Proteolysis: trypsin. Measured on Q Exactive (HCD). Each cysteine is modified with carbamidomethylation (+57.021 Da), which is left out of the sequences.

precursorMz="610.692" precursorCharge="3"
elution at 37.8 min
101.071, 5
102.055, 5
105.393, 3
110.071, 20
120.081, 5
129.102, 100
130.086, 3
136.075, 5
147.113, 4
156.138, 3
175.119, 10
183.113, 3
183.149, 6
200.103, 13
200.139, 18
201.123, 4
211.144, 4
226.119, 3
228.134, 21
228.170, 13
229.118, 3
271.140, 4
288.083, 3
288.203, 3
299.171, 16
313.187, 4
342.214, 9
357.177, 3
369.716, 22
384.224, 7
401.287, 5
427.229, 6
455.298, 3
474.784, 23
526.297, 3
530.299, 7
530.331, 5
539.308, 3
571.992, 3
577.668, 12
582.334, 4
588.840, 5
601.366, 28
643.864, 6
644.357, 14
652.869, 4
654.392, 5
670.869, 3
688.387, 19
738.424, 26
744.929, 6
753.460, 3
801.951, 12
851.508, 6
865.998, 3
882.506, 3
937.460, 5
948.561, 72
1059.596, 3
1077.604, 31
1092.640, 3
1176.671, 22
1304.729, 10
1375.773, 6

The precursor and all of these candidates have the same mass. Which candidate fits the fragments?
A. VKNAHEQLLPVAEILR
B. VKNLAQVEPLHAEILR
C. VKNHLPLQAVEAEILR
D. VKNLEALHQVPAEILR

Answer: B

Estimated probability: 0.99
Ions assigned: 175.119 -> y1, 288.203 -> y2, 401.287 -> y3, 530.331 -> y4, 601.366 -> y5, 738.424 -> y6, 369.716 -> y6^2, 851.508 -> y7, 948.561 -> y8, 474.784 -> y8^2, 1077.604 -> y9, 539.308 -> y9^2, 1176.671 -> y10, 588.840 -> y10^2, 1304.729 -> y11, 652.869 -> y11^2, 1375.773 -> y12, 688.387 -> y12^2, 744.929 -> y13^2, 801.951 -> y14^2, 865.998 -> y15^2, 577.668 -> y15^3, 228.170 -> b2, 342.214 -> b3, 455.298 -> b4, 654.392 -> b6, 753.460 -> b7, 882.506 -> b8, 1092.640 -> b10, 1059.596 -> y9-H2O, 530.299 -> y9-H2O^2, 643.864 -> y11-H2O^2, 644.357 -> y11-NH3^2, 211.144 -> b2-NH3, 200.103 -> int. AQ, 200.139 -> int. NL-CO, 201.123 -> int. VE-CO, 228.134 -> int. NL, 229.118 -> int. VE, 299.171 -> int. NLA, 313.187 -> int. LAQ, 357.177 -> int. QVE, 427.229 -> int. NLAQ, 101.071 -> imm Q, 102.055 -> imm E, 110.071 -> imm H